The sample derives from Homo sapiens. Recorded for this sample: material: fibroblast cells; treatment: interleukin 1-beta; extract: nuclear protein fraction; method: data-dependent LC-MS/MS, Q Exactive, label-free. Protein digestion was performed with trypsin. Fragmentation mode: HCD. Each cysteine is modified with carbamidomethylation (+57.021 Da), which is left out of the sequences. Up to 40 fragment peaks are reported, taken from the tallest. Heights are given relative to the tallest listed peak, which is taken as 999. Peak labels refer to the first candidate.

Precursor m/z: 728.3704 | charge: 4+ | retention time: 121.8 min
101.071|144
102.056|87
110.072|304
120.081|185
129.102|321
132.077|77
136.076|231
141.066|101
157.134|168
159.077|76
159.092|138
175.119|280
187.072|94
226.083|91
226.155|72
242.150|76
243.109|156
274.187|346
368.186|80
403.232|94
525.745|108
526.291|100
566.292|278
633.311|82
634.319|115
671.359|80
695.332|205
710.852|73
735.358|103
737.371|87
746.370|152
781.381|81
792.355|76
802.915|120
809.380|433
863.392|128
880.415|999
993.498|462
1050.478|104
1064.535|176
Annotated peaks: 175.119: y1; 274.187: y2; 403.232: y3; 566.292: y4; 695.332: y5; 809.380: y6; 880.415: y7; 993.498: y8; 1064.535: y9; 226.155: b2; 735.358: b7; 368.186: b7^2; 1050.478: b9; 525.745: b9^2; 710.852: b12^2; 746.370: b13^2; 802.915: b14^2; 792.355: y6-17; 863.392: y7-17; 671.359: b7-64; 737.371: b13-18^2; 243.109: internal-NQ; 101.071: imm. Q; 102.056: imm. E; 110.072: imm. H; 136.076: imm. Y; 159.092: imm. W
What it could be:
* KPM(+15.99)GPAHWEKIEAINQAIANEYEVR | 0.99
Share of listed intensity explained: 78%
Cleavages seen: 15 of 24
Protein: Protein FAM98A (FAM98A, Q8NCA5)
Organism: Homo sapiens
Order not shown by the fragments: K1-P2, M3-H7, W8-E9, K10-E12, N15-Q16